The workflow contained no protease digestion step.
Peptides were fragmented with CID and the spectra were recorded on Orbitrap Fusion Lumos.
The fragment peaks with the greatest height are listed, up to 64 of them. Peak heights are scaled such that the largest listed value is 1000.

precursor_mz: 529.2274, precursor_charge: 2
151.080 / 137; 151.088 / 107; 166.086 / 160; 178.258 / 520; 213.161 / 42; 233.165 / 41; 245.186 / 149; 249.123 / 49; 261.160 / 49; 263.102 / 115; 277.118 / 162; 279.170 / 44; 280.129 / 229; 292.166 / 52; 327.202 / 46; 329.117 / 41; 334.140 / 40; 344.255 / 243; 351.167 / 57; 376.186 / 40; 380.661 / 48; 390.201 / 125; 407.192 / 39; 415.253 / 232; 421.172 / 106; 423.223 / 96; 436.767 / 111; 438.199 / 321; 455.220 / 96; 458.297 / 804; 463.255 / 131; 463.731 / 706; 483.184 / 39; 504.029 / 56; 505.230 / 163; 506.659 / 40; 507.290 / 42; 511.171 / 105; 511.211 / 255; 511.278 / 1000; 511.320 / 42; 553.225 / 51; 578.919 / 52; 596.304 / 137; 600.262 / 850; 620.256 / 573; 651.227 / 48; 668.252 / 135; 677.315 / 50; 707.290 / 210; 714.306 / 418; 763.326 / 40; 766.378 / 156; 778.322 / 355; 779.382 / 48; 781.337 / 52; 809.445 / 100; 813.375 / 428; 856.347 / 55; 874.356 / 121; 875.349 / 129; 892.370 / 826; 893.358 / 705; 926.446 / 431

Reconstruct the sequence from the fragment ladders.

The precursor is at m/z 529.2274, its charge is 2+, and its neutral mass is 1056.440 Da.

In the y series, reading runs from the C-terminus and begins at water plus a proton (19.018):
y1 166.086: +147.068 = F
y2 280.129: +114.043 = N
y3 351.167: +71.038 = A
y4 438.199: +87.032 = S
y5 553.225: +115.026 = D
y6 668.252: +115.027 = D
y7 781.337: +113.085 = L/I
Subtracting the last y ion from MH+: 276.11 = perhaps E + F (order unknown)

b ladder from the N-terminus, baseline proton = 1.007:
b2 277.118: +276.111 = perhaps E + F (order unknown)
b3 390.201: +113.083 = L/I
b4 505.230: +115.029 = D
b5 620.256: +115.026 = D
b6 707.290: +87.034 = S
b7 778.322: +71.032 = A
b8 892.370: +114.048 = N
What is left from the last b ion to MH+ less water: 147.07 = F

Together the steps give (276.111 Da)LDDSANF, with each open stretch written as its mass. L = Leu or Ile.

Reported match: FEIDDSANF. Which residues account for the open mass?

FE weighs 276.111, for the gap of 276.111.
The whole peptide comes to 1056.440 Da, against 1056.440 measured.

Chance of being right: 99%
Interpreted peaks:
m/z 166.086: y(1)
m/z 249.123: a(2)
m/z 263.102: y(2)-NH3
m/z 277.118: b(2)
m/z 280.129: y(2)
m/z 334.140: y(3)-NH3
m/z 351.167: y(3)
m/z 390.201: b(3)
m/z 421.172: y(4)-NH3
m/z 438.199: y(4)
m/z 505.230: b(4)
m/z 553.225: y(5)
m/z 620.256: b(5)
m/z 651.227: y(6)-NH3
m/z 668.252: y(6)
m/z 707.290: b(6)
m/z 763.326: y(7)-H2O
m/z 778.322: b(7)
m/z 781.337: y(7)
m/z 874.356: b(8)-H2O
m/z 875.349: b(8)-NH3
m/z 892.370: b(8)
m/z 893.358: y(8)-NH3